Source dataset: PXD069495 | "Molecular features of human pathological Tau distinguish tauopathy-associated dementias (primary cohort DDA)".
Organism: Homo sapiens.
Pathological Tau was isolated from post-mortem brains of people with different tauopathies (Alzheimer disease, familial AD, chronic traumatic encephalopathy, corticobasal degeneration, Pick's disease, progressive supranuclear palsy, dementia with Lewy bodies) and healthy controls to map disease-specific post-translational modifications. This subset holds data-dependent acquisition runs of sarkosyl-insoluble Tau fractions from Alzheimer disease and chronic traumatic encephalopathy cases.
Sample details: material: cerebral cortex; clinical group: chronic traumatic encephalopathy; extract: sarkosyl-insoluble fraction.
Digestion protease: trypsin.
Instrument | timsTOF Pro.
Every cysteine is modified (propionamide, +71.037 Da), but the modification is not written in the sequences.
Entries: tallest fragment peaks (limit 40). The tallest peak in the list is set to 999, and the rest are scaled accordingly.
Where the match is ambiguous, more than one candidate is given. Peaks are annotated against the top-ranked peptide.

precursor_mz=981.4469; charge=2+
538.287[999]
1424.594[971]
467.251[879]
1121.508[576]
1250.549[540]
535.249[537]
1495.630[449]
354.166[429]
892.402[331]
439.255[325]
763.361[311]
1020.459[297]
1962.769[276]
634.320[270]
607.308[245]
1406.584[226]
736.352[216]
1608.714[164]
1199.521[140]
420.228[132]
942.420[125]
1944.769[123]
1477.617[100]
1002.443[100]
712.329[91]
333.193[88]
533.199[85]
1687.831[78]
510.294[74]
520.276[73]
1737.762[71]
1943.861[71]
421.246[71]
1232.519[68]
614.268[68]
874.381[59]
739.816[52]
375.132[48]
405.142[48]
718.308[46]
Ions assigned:
y2	333.193
y3	420.228
y4	535.249
y5	634.320
y6	763.361
y7	892.402
y8	1020.459
y9	1121.508
y10	1250.549
y11	1424.594
y12	1495.630
y13	1608.714
y14	1737.762
b3	354.166
b4	467.251
b5	538.287
b6	712.329
b8	942.420
b10	1199.521
y8-H2O	1002.443
y11-H2O	1406.584
y12-H2O	1477.617
b5-H2O	520.276
a4	439.255
a5	510.294
int(ACE)	375.132
int(CET)	405.142
int(CETQ)	533.199
Likeliest peptide: [Gln->pyro-Glu]-QLELACETQEEVDSWK (prob. 0.99)
Chemical formula: C84H128N20O32S
Monoisotopic mass: 1960.8724 Da
Bonds covered: 13 of 15
Stretches of unproven order: Q1-L2, W15-K16